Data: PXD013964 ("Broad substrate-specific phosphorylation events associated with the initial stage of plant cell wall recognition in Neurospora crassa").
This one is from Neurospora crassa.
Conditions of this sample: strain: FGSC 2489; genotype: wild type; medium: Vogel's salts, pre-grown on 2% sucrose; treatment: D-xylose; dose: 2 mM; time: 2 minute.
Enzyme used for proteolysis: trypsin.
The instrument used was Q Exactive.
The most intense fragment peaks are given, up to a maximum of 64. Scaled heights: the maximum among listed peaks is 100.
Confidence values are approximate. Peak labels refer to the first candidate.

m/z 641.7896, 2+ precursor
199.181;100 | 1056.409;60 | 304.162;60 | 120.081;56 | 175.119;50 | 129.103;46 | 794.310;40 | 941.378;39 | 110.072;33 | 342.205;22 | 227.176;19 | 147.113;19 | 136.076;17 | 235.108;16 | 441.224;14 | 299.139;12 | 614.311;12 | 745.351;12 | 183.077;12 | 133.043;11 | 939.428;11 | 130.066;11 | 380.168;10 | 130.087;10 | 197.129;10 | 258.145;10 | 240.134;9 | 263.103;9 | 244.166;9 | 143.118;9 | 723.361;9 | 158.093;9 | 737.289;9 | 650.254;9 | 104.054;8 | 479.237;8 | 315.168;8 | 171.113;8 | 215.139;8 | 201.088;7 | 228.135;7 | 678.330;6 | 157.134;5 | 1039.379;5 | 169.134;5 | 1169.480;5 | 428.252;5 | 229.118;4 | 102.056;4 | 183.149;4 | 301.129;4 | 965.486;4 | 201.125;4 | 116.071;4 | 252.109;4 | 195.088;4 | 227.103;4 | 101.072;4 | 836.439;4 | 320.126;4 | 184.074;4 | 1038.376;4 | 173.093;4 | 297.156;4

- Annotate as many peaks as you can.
  175.119	y1 +R
304.162	y2 +E
650.254	y5 +AC(cam)D
737.289	y6 +S
794.310	y7 +G
941.378	y8 +F
1056.409	y9 +D
1169.480	y10 +I
227.176	b2 +II
342.205	b3 +D
158.093	y1-NH3
1039.379	y9-NH3
199.181	a2
201.125	int ID-CO
229.118	int ID
235.108	int DF-CO
263.103	int DF
320.126	int DFG
102.056	immonium E
120.081	immonium F
133.043	immonium C(cam)

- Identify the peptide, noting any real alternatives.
  IIDFGSAC(cam)DER
ID confidence: high, 99%
Next best: none

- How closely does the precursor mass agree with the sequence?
  Theoretical m/z 641.7903; mass error -1.0 ppm.